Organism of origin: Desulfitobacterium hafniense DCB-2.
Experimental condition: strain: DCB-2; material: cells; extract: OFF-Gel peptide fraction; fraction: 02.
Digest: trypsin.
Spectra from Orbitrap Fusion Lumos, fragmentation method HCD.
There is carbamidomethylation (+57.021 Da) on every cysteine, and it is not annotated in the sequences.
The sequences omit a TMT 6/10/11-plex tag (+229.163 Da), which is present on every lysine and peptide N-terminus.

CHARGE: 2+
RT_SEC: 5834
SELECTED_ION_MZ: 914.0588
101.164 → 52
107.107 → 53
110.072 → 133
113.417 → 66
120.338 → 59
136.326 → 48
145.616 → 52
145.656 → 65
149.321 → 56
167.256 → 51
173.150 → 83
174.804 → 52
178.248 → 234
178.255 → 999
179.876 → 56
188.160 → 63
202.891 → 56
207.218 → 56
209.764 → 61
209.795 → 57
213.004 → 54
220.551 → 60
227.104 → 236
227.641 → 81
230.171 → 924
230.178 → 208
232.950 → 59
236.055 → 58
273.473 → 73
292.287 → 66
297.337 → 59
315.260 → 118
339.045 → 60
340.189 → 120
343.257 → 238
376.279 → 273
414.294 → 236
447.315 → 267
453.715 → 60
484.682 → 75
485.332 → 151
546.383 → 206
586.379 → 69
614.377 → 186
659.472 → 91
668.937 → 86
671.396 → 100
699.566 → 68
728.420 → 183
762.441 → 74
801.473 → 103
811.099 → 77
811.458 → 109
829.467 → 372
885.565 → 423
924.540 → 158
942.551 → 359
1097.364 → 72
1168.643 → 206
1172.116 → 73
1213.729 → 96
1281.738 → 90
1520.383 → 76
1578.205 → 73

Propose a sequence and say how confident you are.
IAAEGGTLPEIVAK (firm)

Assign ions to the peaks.
| m/z | ion |
|---|---|
| 227.104 | internal PE |
| 230.171 | cleaved tag |
| 315.260 | a1+ |
| 340.189 | internal LPE |
| 343.257 | b1+ |
| 376.279 | y1+ |
| 414.294 | b2+ |
| 447.315 | y2+ |
| 485.332 | b3+ |
| 546.383 | y3+ |
| 586.379 | a4+ |
| 614.377 | b4+ |
| 659.472 | y4+ |
| 671.396 | b5+ |
| 728.420 | b6+ |
| 801.473 | a7+ |
| 811.458 | b7-H2O+ |
| 829.467 | b7+ |
| 885.565 | y6+ |
| 924.540 | b8-H2O+ |
| 942.551 | b8+ |
| 1168.643 | b10+ |
| 1281.738 | b11+ |

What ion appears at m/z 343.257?
The annotation at m/z 343.257 is b1+, which stands for the first residue (I), charge 1+.